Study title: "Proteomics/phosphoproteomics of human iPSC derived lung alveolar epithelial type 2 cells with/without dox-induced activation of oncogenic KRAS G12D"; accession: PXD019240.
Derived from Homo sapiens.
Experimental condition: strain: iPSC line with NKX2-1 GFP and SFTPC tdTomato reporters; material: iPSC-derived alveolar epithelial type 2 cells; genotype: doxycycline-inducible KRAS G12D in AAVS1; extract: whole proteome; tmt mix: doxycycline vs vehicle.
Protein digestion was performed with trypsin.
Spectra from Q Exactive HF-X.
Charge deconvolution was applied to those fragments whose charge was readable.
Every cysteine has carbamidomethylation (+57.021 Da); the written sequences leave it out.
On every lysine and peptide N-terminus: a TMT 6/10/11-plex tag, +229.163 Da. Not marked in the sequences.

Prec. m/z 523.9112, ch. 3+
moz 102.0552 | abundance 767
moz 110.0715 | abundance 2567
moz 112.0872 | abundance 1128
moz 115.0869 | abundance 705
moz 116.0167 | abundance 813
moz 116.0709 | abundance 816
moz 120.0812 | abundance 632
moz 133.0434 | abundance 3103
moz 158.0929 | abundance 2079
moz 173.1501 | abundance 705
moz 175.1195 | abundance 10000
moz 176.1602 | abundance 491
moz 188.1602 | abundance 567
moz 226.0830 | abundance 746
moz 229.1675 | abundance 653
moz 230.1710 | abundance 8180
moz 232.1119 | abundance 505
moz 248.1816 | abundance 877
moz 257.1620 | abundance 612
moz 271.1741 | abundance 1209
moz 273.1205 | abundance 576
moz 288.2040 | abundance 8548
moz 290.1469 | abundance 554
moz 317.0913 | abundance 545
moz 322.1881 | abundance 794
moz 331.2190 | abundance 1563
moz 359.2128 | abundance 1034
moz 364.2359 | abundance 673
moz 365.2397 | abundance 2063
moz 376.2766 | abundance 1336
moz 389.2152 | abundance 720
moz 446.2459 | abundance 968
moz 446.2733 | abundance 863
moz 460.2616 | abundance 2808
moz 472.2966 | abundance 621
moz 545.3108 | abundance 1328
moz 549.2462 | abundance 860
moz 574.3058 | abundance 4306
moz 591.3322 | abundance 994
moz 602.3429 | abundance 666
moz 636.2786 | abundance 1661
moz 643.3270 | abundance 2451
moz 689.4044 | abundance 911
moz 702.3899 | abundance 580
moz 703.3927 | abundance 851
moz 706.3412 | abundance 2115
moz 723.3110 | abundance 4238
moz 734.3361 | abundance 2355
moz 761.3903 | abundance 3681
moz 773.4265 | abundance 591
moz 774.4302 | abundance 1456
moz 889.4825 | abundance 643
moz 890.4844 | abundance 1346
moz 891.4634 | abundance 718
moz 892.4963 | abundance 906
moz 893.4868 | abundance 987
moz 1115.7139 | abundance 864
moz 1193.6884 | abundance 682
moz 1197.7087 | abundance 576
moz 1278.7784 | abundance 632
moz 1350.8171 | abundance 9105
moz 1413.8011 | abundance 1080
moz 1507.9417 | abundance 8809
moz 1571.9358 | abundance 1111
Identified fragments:
175.1195	y_1 +R
290.1469	y_2 +D
389.2152	y_3 +V
549.2462	y_4 +C
636.2786	y_5 +S
723.3110	y_6 +S
331.2190	b_1 +T
460.2616	b_2 +E
574.3058	b_3 +N
734.3361	b_4 +C
158.0929	y_1-NH3
273.1205	y_2-NH3
706.3412	a_4
102.0552	Imm-E
112.0872	Imm-R-NH3
133.0434	Imm-C(cam)
230.1710	cleaved tag
Best candidate: TENCLSSCVDR [0.99]
Chemical formula: C58[13C]4H105N18[15N]O24S2
Theoretical neutral mass: 1568.7126 Da
Precursor mass error: -0.5 ppm
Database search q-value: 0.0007
Protein match: Mitochondrial import inner membrane translocase subunit Tim8 B (TIMM8B, Q9Y5J9)
Taxon: Homo sapiens
Precursor neutral mass: 1568.712 Da